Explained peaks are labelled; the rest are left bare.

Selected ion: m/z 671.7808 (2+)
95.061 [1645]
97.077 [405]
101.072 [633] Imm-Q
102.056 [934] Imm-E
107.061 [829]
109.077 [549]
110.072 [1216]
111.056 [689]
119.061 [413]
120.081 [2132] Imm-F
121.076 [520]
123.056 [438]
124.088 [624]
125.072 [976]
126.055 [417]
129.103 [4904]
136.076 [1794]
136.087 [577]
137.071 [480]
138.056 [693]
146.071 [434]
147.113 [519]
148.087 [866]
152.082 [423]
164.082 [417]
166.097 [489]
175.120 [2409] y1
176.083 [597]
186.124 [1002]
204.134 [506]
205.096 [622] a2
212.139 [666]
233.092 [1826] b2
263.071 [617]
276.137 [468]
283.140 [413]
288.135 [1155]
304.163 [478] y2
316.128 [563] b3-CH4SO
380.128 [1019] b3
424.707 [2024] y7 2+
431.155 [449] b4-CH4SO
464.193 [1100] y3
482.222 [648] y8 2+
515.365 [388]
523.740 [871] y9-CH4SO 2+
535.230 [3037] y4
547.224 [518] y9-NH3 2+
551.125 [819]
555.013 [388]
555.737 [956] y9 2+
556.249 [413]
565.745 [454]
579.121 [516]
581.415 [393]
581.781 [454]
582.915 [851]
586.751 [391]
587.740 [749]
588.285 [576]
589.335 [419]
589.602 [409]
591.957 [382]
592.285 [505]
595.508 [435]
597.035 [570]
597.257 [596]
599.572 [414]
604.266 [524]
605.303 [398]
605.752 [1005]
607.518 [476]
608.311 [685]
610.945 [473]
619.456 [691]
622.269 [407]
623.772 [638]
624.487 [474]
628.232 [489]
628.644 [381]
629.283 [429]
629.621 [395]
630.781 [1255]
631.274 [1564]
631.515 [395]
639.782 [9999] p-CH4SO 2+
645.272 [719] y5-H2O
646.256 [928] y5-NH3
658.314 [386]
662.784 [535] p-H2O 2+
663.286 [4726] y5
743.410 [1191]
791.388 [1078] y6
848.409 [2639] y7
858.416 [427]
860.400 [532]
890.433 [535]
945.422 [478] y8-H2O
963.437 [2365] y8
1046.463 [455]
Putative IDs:
- [+27.9949]-GFM[+15.9949]DGKQAC[+57.0215]ER [good]
Molecular formula: C53H83N17O20S2
Precursor mass error: +2.1 ppm
Bonds covered: 9 of 10
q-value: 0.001
Neutral mass: 1341.547 Da
Order not shown by the fragments: G1-F2

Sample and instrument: The study's record names Homo sapiens and Mus musculus. PSD fractionation (sucrose/Triton/deoxycholate) or antibody immunoprecipitation from cortex lysate; SDS-PAGE, gel slices trypsin-digested, peptides extracted, stage-tip desalting; nanoLC (EASY-nLC1200) on Q Exactive Plus Orbitrap. Experimental condition: material: cortex; genotype: wild type; treatment: immunoprecipitation with anti-CUL3; time: adult; extract: immunoprecipitate. Cleaved with trypsin. Fragmented by HCD.